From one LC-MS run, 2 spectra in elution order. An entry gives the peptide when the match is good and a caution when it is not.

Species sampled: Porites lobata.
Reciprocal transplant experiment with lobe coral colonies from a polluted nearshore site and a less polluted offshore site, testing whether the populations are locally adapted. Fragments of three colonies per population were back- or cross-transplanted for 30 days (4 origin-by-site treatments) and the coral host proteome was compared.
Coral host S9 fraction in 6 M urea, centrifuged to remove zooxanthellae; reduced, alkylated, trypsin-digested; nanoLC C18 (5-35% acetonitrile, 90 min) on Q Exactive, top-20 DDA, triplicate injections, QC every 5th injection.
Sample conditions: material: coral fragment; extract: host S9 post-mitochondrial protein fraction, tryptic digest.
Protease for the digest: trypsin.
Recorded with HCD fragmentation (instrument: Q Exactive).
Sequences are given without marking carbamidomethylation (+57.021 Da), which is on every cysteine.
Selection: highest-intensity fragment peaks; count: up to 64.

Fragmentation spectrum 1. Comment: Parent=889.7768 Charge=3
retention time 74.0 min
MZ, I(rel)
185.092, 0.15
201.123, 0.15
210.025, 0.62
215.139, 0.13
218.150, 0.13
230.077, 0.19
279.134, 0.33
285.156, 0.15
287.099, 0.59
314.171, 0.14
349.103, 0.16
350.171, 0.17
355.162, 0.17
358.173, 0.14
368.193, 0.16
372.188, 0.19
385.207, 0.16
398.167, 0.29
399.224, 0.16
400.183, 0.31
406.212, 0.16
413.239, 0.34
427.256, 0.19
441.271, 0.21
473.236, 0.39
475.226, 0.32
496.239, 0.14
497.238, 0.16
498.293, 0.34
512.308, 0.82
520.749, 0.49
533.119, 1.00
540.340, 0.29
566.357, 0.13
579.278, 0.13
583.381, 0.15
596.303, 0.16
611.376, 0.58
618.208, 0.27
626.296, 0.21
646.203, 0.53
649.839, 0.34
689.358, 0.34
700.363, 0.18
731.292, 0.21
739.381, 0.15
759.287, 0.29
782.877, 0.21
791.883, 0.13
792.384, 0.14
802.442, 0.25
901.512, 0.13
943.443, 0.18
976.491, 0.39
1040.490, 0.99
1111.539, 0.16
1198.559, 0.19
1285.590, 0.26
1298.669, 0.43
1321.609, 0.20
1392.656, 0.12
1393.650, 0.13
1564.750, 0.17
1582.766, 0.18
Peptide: DNGLLTLTGAQPSLSGTPGM(ox)LGYGMAK via the M+1 peak
Chance of being right: 55%
Other possibilities: DNGLLTLTGAQPSLSGTP(ox)GMLGYGMAK via the M+1 peak, 35%
Observed mass: 2666.309 Da (M+1 peak)
Assignments for the leading candidate:
218.150,y2
406.212,y4
626.296,y6
739.381,y7
943.443,y9
1040.490,y10
520.749,y10^2
1198.559,y12
1285.590,y13
1582.766,y16
791.883,y16^2
230.077,b2
287.099,b3
400.183,b4
201.123,y2-NH3
976.491,y10-CH4SO
1564.750,y16-H2O
782.877,y16-H2O^2
496.239,b5-NH3
596.303,b6-H2O
372.188,a4
285.156,int(NGL)
358.173,int(TGAQ)
385.207,int(PSLS)
792.384,y16^2 isotope

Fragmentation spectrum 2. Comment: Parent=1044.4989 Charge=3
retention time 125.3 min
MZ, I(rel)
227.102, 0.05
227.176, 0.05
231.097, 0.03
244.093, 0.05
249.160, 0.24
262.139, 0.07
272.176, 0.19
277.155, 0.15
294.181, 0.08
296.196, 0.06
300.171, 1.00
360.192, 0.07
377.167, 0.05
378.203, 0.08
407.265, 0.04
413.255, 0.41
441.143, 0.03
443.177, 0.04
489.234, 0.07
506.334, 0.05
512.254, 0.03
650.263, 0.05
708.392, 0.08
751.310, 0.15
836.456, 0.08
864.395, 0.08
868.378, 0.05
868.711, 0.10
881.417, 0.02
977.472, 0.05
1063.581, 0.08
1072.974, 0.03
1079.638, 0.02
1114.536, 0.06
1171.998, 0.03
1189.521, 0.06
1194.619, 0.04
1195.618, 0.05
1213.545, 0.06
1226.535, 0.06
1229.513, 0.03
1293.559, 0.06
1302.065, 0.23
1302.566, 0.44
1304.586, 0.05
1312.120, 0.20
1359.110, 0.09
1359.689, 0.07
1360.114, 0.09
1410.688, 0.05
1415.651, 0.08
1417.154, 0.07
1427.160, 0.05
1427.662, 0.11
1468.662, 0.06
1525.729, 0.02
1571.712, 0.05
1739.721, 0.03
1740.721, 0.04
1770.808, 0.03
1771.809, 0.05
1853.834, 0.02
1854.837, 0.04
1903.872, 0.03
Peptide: LWILPETDQMMAQEEAQHLITSADDDK via the M+3 peak
Chance of being right: 60%
Other possibilities: LWILPETDQMMAQ(deam)EEAQHLITSADDDK via the M+2 peak, 15%; LWILPETDQ(deam)MMAQEEAQHLITSADDDK via the M+2 peak, 10%
Observed mass: 3130.475 Da (M+3 peak)
Assignments for the leading candidate:
262.139,y2
377.167,y3
650.263,y6
751.310,y7
864.395,y8
977.472,y9
1114.536,y10
1571.712,y14
1770.808,y16
1302.065,y23^2
300.171,b2
413.255,b3
1293.559,y23-NH3^2
272.176,a2
227.102,int(PE)
227.176,int(IL)
231.097,int(ET)
244.093,int(DQ)
443.177,int(PETD)
1302.566,y23^2 isotope
1771.809,y16 isotope